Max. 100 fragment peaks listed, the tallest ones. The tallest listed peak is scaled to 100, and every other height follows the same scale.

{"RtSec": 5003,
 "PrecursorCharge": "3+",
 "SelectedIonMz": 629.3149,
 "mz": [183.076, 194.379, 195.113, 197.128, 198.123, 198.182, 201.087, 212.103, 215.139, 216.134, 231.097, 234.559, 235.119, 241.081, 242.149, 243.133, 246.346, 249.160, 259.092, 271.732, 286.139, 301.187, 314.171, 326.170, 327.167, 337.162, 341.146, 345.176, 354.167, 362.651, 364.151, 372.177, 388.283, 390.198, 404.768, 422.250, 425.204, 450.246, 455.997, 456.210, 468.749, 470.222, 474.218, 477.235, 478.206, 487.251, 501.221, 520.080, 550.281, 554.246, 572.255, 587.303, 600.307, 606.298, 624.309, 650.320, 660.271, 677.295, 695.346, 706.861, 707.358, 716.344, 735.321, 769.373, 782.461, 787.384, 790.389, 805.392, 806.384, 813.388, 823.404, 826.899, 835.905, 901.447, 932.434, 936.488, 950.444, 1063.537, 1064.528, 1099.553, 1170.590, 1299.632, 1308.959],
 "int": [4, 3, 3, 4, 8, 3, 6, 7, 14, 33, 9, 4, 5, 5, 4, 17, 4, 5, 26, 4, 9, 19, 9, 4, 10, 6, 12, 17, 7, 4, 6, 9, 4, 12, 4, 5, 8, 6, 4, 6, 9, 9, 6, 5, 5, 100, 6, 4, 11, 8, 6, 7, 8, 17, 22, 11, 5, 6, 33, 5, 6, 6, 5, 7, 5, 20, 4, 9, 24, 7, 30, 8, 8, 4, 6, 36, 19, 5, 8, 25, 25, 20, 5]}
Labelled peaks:
390.198: y3 +NEK
487.251: y4 +P
624.309: y5 +H
695.346: y6 +A
823.404: y7 +Q
936.488: y8 +L
468.749: y8^2
1099.553: y9 +Y
550.281: y9^2
1170.590: y10 +A
1299.632: y11 +E
650.320: y11^2
706.861: y12^2 +I
835.905: y14^2 +EE
600.307: y15^3 +K
216.134: b2 +SK
345.176: b3 +E
474.218: b4 +E
587.303: b5 +I
716.344: b6 +E
787.384: b7 +A
950.444: b8 +Y
1063.537: b9 +L
470.222: y4-NH3
606.298: y5-H2O
805.392: y7-H2O
806.384: y7-NH3
826.899: y14-H2O^2
198.123: b2-H2O
327.167: b3-H2O
456.210: b4-H2O
769.373: b7-H2O
932.434: b8-H2O
183.076: internal-EA-H2O
201.087: internal-EA
212.103: internal-PN
215.139: internal-EI-CO
231.097: internal-EE-CO
235.119: internal-HP
241.081: internal-EE-H2O
242.149: internal-LQ
243.133: internal-EI
259.092: internal-EE
314.171: internal-IEA
337.162: internal-QAH
341.146: internal-PNE
354.167: internal-EEI-H2O
364.151: internal-EAY
372.177: internal-EEI
450.246: internal-LQAH
477.235: internal-IEAY
478.206: internal-HPNE
501.221: internal-EEIE
707.358: y12^2+i
Possible sequences:
- SKEEIEAYLQAHPNEK: 0.99
Mods: none; Calculated mass: 1884.9218 Da; Mass error: +0.6 ppm; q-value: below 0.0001; From protein: 30S ribosomal protein S1 (rpsA, Q8KFN4); Position in protein: 518-533; Observed mass: 1884.923 Da; Order not shown by the fragments: N14-K16

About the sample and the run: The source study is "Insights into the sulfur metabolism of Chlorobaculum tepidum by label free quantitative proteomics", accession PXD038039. The sample analysed here came from Chlorobaculum tepidum TLS. For digestion, trypsin was used. Fragmentation = HCD.